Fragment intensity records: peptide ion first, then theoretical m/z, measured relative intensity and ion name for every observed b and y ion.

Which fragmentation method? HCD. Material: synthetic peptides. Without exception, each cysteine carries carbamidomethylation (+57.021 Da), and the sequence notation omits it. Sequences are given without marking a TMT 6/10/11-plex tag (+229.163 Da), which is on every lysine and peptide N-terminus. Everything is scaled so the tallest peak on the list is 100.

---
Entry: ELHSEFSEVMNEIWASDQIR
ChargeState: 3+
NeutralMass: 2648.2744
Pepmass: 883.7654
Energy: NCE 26
peak_mz: [175.1190, 288.2030, 413.2188, 416.2616, 438.2221, 472.2969, 486.7531, 530.2690, 531.2885, 594.7903, 609.3558, 618.3206, 644.3246, 689.3577, 696.3878, 709.8448, 766.8663, 825.4304, 831.3876, 875.4370, 887.9296, 972.4988, 980.9692, 988.5211, 1016.4878, 1059.5309, 1117.5636, 1188.5735, 1231.6066, 1287.6418, 1362.6471, 1418.6824]
rel: [5, 2, 7, 6, 2, 2, 11, 10, 6, 69, 6, 21, 69, 36, 2, 18, 19, 3, 100, 63, 31, 4, 6, 19, 7, 2, 9, 4, 13, 6, 9, 2]
assignment: ["y1+", "y2+", "b5++", "y3+", "y7++", "b2+", "b6++", "b7++", "y4+", "b8++", "b3+", "y5+", "b9++", "y6+", "b4+", "b10++", "b11++", "b5+", "b12++", "y7+", "b13++", "b6+", "b14++", "y8+", "b15++", "b7+", "y9+", "b8+", "y10+", "b9+", "y11+", "b10+"]

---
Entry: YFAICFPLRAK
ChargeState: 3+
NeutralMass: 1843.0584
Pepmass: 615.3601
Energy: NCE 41
peak_mz: [302.2106, 376.2757, 393.2336, 407.2790, 447.3128, 480.8132, 540.3019, 560.8286, 603.4139, 611.3391, 617.3706, 652.8892, 716.4980, 724.4232, 726.4233, 734.9023, 813.5508, 884.4538, 960.6192, 1031.5222, 1120.6499, 1233.7339, 1241.6591, 1304.7710, 1451.8395]
rel: [4, 29, 47, 10, 49, 7, 46, 9, 3, 100, 10, 18, 2, 68, 45, 1, 23, 46, 14, 16, 31, 17, 2, 15, 7]
assignment: ["y3++", "y1+", "b1+", "y5++", "y2+", "y6++", "b2+", "y7++", "y3+", "b3+", "y8++", "y9++", "y4+", "b4+", "y10++", "b10++", "y5+", "b5+", "y6+", "b6+", "y7+", "y8+", "b8+", "y9+", "y10+"]

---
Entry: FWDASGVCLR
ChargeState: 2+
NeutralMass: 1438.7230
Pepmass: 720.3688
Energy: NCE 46
peak_mz: [175.1190, 288.2030, 377.2386, 448.2337, 547.3021, 563.3179, 604.3235, 678.3448, 691.3556, 749.3820, 762.3927, 836.4140, 877.4196, 893.4355, 992.5039, 1063.4989]
rel: [100, 19, 66, 10, 3, 18, 10, 93, 10, 26, 68, 22, 10, 43, 5, 6]
assignment: ["y1+", "y2+", "b1+", "y3+", "y4+", "b2+", "y5+", "b3+", "y6+", "b4+", "y7+", "b5+", "y8+", "b6+", "b7+", "y9+"]

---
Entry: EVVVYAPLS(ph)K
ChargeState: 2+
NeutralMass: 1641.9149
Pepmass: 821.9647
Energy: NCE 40
peak_mz: [359.2128, 376.2757, 458.2812, 557.3496, 656.4180, 819.4814, 890.5185, 1100.6553]
rel: [81, 35, 95, 100, 90, 37, 28, 2]
assignment: ["b1+", "y1+", "b2+", "b3+", "b4+", "b5+", "b6+", "b8+"]

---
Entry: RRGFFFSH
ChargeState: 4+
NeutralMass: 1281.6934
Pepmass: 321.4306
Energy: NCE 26
peak_mz: [156.0768, 181.4623, 193.6393, 195.5922, 200.4695, 243.1088, 249.4923, 271.6898, 298.5151, 300.2006, 347.5379, 373.7348, 376.5486, 390.1772, 447.2690, 520.8032, 537.2456, 893.5307]
rel: [100, 6, 2, 2, 4, 30, 10, 2, 25, 5, 14, 12, 21, 17, 51, 17, 4, 2]
assignment: ["y1+", "b2+++", "b1++", "y3++", "b3+++", "y2+", "b4+++", "b2++", "b5+++", "b3++", "b6+++", "b4++", "b7+++", "y3+", "b5++", "b6++", "y4+", "b5+"]

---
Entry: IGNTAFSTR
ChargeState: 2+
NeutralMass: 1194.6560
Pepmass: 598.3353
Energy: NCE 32
peak_mz: [175.1190, 276.1666, 343.2543, 363.1987, 400.2757, 510.2671, 514.3187, 581.3042, 615.3663, 682.3519, 686.4034, 796.3948, 833.4719, 853.4163, 920.5039, 1021.5516]
rel: [69, 9, 46, 8, 10, 7, 14, 15, 34, 10, 82, 11, 56, 100, 33, 25]
assignment: ["y1+", "y2+", "b1+", "y3+", "b2+", "y4+", "b3+", "y5+", "b4+", "y6+", "b5+", "y7+", "b6+", "y8+", "b7+", "b8+"]

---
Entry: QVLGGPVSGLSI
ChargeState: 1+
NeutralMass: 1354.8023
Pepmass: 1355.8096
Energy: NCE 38
peak_mz: [219.1339, 358.2288, 457.2972, 476.2715, 570.3813, 627.4027, 672.3926, 684.4242, 781.4769, 880.5453, 967.5774, 1024.5989, 1137.6830, 1224.7150]
rel: [3, 100, 83, 1, 42, 36, 2, 43, 6, 13, 8, 8, 4, 2]
assignment: ["y2+", "b1+", "b2+", "y5+", "b3+", "b4+", "y7+", "b5+", "b6+", "b7+", "b8+", "b9+", "b10+", "b11+"]

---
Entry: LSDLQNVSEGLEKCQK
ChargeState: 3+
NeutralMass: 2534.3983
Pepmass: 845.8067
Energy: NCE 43
peak_mz: [343.2543, 376.2757, 430.2863, 504.3343, 511.3151, 545.3132, 575.8364, 658.3973, 660.8891, 664.3650, 768.9265, 786.4559, 818.4606, 875.4821, 900.4988, 999.5672, 1021.6229, 1086.5992, 1150.6654, 1215.6418, 1320.7710, 1536.8456]
rel: [28, 32, 14, 10, 7, 100, 3, 21, 5, 17, 3, 22, 2, 2, 22, 5, 4, 2, 2, 2, 2, 2]
assignment: ["b1+", "y1+", "b2+", "y2+", "y4++", "b3+", "y5++", "b4+", "y7++", "y3+", "y9++", "b5+", "y10++", "y11++", "b6+", "b7+", "y4+", "b8+", "y5+", "b9+", "y7+", "y9+"]

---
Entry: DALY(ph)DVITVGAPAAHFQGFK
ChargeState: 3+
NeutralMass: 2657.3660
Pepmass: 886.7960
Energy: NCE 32
peak_mz: [345.1971, 376.2757, 416.2343, 496.7794, 523.3442, 529.3184, 532.2980, 580.3656, 616.3429, 651.8615, 680.3722, 708.4242, 729.9064, 780.4302, 855.4926, 886.5065, 902.4476, 986.4434, 992.5515, 1063.5886, 1099.5275, 1231.6785, 1356.6649, 1359.7371, 1427.7020]
rel: [8, 19, 4, 13, 4, 5, 8, 12, 30, 7, 11, 15, 4, 7, 22, 100, 5, 21, 11, 6, 13, 19, 5, 7, 6]
assignment: ["b1+", "y1+", "b2+", "y6++", "y2+", "b3+", "y7++", "y3+", "y9++", "y10++", "y11++", "y4+", "y12++", "y13++", "y5+", "y15++", "b15++", "b6+", "y6+", "y7+", "b7+", "y9+", "b10+", "y11+", "b11+"]